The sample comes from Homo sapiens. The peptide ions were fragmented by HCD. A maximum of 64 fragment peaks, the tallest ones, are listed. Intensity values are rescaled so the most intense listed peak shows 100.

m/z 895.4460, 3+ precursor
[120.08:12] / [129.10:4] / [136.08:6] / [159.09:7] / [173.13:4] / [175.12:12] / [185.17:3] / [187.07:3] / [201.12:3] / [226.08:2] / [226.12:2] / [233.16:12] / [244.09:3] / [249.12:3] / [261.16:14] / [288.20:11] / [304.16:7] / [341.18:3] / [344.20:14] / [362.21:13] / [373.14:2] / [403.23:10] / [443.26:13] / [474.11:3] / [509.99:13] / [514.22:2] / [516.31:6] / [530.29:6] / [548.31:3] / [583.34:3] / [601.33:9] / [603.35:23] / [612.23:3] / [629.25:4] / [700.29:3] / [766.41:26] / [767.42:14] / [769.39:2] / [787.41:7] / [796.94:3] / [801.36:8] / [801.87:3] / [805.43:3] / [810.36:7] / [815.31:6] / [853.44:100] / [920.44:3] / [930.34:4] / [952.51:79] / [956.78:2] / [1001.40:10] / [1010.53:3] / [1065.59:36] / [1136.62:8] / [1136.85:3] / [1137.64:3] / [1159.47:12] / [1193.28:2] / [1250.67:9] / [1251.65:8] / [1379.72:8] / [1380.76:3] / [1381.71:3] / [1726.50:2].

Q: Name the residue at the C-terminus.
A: Arginine, symbol R.

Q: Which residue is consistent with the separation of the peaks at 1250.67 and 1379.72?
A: The match is glutamate (E): gap 129.05, residue mass 129.04.

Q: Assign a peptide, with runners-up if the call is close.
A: IFTVSAWDADAQENALVSYSLVER (prob. 99%)

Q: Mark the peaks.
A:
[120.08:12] imm(F) / [129.10:4] ? / [136.08:6] imm(Y) / [159.09:7] imm(W) / [173.13:4] internal TV-CO / [175.12:12] y1 / [185.17:3] ? / [187.07:3] internal DA / [201.12:3] internal TV / [226.08:2] internal EN-H2O / [226.12:2] ? / [233.16:12] a2 / [244.09:3] internal EN / [249.12:3] internal FT / [261.16:14] b2 / [288.20:11] ? / [304.16:7] y2 / [341.18:3] ? / [344.20:14] b3-H2O / [362.21:13] b3 / [373.14:2] ? / [403.23:10] y3 / [443.26:13] b4-H2O / [474.11:3] ? / [509.99:13] ? / [514.22:2] ? / [516.31:6] y4 / [530.29:6] b5-H2O / [548.31:3] b5 / [583.34:3] ? / [601.33:9] b6-H2O / [603.35:23] y5 / [612.23:3] ? / [629.25:4] ? / [700.29:3] ? / [766.41:26] y6 / [767.42:14] ? / [769.39:2] ? / [787.41:7] b7-H2O / [796.94:3] ? / [801.36:8] ? / [801.87:3] ? / [805.43:3] b7 / [810.36:7] ? / [815.31:6] ? / [853.44:100] y7 / [920.44:3] b8 / [930.34:4] ? / [952.51:79] y8 / [956.78:2] ? / [1001.40:10] ? / [1010.53:3] ? / [1065.59:36] y9 / [1136.62:8] ? / [1136.85:3] ? / [1137.64:3] ? / [1159.47:12] ? / [1193.28:2] ? / [1250.67:9] y11 / [1251.65:8] ? / [1379.72:8] y12 / [1380.76:3] ? / [1381.71:3] ? / [1726.50:2] ?.

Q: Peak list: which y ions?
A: y1, y2, y3, y4, y5, y6, y7, y8, y9, y11 and y12.

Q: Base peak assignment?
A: m/z 853.44 corresponds to y7, i.e. the last 7 residues (SYSLVER), charge 1+.

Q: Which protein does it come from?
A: Protocadherin alpha-10 (PCDHA10, Q9Y5I2), residues 473 to 496; the same sequence is also encoded elsewhere (other genes: 2).